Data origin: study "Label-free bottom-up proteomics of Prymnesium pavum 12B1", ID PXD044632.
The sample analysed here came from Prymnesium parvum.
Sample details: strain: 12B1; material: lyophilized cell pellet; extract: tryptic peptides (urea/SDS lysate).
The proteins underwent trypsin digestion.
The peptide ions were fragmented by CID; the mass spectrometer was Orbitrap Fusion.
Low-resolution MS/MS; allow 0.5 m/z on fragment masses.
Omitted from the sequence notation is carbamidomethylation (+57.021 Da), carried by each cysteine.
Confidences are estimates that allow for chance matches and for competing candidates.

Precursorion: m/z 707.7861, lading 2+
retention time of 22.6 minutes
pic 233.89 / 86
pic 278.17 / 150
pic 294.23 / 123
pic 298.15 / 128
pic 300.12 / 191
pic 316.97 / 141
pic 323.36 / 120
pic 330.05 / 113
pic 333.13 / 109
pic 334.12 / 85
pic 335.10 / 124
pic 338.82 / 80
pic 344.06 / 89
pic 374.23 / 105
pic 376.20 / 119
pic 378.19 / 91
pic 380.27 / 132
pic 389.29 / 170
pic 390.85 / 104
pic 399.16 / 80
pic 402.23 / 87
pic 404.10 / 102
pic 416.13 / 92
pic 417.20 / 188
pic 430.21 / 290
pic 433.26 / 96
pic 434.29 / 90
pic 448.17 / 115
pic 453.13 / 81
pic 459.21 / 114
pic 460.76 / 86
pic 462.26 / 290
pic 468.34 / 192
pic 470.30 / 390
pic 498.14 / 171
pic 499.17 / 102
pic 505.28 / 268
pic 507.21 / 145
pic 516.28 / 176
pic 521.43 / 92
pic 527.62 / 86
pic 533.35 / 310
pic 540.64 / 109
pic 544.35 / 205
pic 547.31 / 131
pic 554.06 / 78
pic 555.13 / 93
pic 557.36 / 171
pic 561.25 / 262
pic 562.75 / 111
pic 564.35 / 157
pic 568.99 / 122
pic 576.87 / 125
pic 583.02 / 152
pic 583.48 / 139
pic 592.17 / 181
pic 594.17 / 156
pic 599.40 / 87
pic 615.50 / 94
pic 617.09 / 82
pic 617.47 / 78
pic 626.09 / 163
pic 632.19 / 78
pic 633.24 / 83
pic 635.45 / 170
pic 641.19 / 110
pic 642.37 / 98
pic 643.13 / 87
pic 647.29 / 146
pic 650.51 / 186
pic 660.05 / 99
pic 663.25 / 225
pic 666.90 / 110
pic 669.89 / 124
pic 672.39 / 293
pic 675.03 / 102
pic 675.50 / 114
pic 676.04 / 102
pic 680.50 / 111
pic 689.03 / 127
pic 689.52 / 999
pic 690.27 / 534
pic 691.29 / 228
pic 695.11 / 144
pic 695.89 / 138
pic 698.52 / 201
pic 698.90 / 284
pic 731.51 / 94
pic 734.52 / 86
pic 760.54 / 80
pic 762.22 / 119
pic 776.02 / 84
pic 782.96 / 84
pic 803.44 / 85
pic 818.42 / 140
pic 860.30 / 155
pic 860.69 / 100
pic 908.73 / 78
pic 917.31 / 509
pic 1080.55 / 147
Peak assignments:
| m/z | ion |
|---|---|
| 404.10 | y4 |
| 632.19 | y8 |
| 689.52 | y9 +G |
| 803.44 | y11 +GG |
| 860.30 | y12 +G |
| 917.31 | y13 +G |
| 1080.55 | y14 +Y |
| 278.17 | b3 +YGG |
| 335.10 | b4 +G |
| 498.14 | b5 +Y |
| 555.13 | b6 +G |
| 617.47 | y17-H2O²⁺ |
| 594.17 | b7-H2O |
| 470.30 | a5 |
| 641.19 | a8 |
| 698.90 | p-H2O²⁺ |
ID: YGGGYGGGGGGGGGGGDR [99%]
Molecular formula: C56H79N21O23 | Monoisotopic mass: 1413.5658 Da | Mass error: -5.7 ppm | Bond coverage: 8 of 17 | Precursor neutral mass: 1413.558 Da | Order not fixed by the main ion series: Y1-G3, G15-R18